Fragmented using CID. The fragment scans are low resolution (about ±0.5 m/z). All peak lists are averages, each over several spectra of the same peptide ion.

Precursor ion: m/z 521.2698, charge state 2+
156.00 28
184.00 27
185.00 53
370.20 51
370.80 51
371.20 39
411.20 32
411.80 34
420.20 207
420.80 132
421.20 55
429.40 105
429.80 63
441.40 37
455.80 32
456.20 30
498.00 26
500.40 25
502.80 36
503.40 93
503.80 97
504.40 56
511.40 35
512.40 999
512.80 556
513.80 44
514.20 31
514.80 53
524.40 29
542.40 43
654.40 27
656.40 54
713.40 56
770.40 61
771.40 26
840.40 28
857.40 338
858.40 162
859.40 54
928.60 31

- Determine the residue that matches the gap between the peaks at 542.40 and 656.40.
  The gap comes to 114.00. The residue that fits is asparagine (N), residue mass 114.04.

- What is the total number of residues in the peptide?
  11 residues.

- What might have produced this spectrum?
  IASGGNTATIH
Probability correct: 99%
Could also be: none

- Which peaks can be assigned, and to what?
  156.00 y1, 370.20 y3, 441.40 y4, 542.40 y5, 656.40 y6, 713.40 y7, 770.40 y8, 857.40 y9, 429.40 y9²⁺, 928.60 y10, 500.40 b6, 524.40 y5-H2O, 840.40 y9-NH3, 420.20 y9-H2O²⁺, 654.40 b8-H2O, 512.40 p-H2O²⁺, 771.40 y8 iso1, 858.40 y9 iso1

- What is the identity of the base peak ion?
  m/z 512.40 is p-H2O²⁺: the whole peptide after loss of water.

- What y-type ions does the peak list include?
  y1, y3, y4, y5, y6, y7, y8, y9 and y10.

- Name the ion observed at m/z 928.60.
  The signal at m/z 928.60 is annotated y10: the last 10 residues (ASGGNTATIH), charge 1+.